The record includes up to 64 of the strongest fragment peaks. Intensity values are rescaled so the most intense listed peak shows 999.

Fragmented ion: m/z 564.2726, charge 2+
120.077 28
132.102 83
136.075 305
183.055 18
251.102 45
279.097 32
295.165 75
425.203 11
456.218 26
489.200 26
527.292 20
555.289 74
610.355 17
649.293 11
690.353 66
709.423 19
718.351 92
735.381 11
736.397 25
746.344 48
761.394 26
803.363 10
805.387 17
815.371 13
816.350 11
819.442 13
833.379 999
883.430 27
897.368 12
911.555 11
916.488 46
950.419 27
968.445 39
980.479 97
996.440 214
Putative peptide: SPRDVYDYL 99%
Modifications: none
Molecular formula: C51H74N12O17
Intensity explained: 83%
Backbone bonds with an ion: 5 of 8
Measured neutral mass: 1126.531 Da
Peak labels: {"y1": 132.102, "y2": 295.165, "b4": 456.218, "b5": 555.289, "b6": 718.351, "b7": 833.379, "b8": 996.440, "b7-H2O": 815.371, "b7-NH3": 816.350, "a5": 527.292, "a6": 690.353, "a7": 805.387, "a8": 968.445, "internal-YD-CO": 251.102, "internal-YD": 279.097, "internal-PRDVYD": 746.344, "Imm-Y": 136.075}

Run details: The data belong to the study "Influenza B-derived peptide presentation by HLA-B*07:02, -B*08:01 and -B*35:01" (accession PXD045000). The biological material was derived from Homo sapiens. Conditions of this sample: strain: C1R.B*07:02; material: B-lymphoblastoid cells; genotype: transfected with HLA-B*07:02; treatment: uninfected; extract: HLA class I peptides immunopurified with W6/32 antibody; fraction: pool 1. The peptides were measured without protease digestion. Instrument used: Q Exactive.